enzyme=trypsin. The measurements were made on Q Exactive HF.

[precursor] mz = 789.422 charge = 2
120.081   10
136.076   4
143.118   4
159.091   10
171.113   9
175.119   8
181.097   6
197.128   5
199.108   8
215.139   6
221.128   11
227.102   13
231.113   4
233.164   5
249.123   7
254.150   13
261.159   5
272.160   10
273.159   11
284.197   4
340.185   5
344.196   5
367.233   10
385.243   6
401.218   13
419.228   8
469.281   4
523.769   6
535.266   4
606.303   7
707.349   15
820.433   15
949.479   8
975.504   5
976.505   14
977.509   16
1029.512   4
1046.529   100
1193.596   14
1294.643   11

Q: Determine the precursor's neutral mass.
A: 1576.829 Da, calculated as (m/z − 1.00728) × 2.

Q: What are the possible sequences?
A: LGITFPEITAMQTR
Match confidence: very high

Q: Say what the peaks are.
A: 175.119 y1 | 535.266 y4 | 606.303 y5 | 707.349 y6 | 820.433 y7 | 949.479 y8 | 1046.529 y9 | 523.769 y9(2+) | 1193.596 y10 | 1294.643 y11 | 171.113 b2 | 284.197 b3 | 385.243 b4 | 1029.512 y9-17 | 367.233 b4-18 | 143.118 a2 | 197.128 internal IT-18 | 199.108 internal PE-28 | 215.139 internal IT | 221.128 internal TF-28 | 227.102 internal PE | 231.113 internal TF-18 | 249.123 internal TF | 254.150 internal GIT-18 | 272.160 internal GIT | 340.185 internal PEI | 419.228 internal GITF | 120.081 F immonium

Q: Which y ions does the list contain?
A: y1, y4, y5, y6, y7, y8, y9, y10 and y11.